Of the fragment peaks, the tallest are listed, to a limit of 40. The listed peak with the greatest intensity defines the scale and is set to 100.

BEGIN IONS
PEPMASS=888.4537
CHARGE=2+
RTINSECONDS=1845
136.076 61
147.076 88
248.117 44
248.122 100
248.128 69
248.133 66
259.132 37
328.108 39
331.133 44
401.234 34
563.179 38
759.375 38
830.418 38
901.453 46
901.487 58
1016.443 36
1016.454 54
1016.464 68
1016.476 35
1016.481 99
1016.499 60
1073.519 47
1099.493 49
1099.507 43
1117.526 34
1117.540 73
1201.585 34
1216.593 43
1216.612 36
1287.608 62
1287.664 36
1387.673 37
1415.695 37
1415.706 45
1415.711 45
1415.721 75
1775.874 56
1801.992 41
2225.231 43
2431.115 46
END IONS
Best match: DLRSWTAADTVAQITQ
Match confidence: high
Modifications: none; Chemical formula: C76H122N22O27; Calculated monoisotopic mass: 1774.8850 Da; Bonds covered: 10 of 15; Source protein: HLA class I histocompatibility antigen, alpha chain F (HLA-F, P30511); Protein positions: 150-165; Order not fixed by the main ion series: D1-T6
Marked peaks:
- y1 +Q, 147.08
- y2 +T, 248.12
- b6, 759.38
- b7 +A, 830.42
- b8 +A, 901.45
- b9 +D, 1016.48
- b10 +T, 1117.53
- b11 +V, 1216.59
- b12 +A, 1287.61
- b13 +Q, 1415.70
- b10-18, 1099.51

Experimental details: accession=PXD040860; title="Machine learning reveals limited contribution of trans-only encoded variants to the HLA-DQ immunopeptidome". Origin (species): Homo sapiens. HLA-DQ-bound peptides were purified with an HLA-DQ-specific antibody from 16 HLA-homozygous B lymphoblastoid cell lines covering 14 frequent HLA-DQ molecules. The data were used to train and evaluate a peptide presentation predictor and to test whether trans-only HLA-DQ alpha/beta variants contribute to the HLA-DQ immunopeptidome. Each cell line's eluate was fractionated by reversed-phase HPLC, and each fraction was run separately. Sample conditions: run type: fraction series; strain: IHW09090; material: HLA-homozygous B lymphoblastoid cells; medium: RPMI with 15% fetal bovine serum and sodium pyruvate; extract: HLA-DQ-bound peptides (SPVL3 antibody affinity eluate); fraction: RP-HPLC fraction 23. No protease digestion was performed before the peptides were measured. MS instrument: TripleTOF 5600.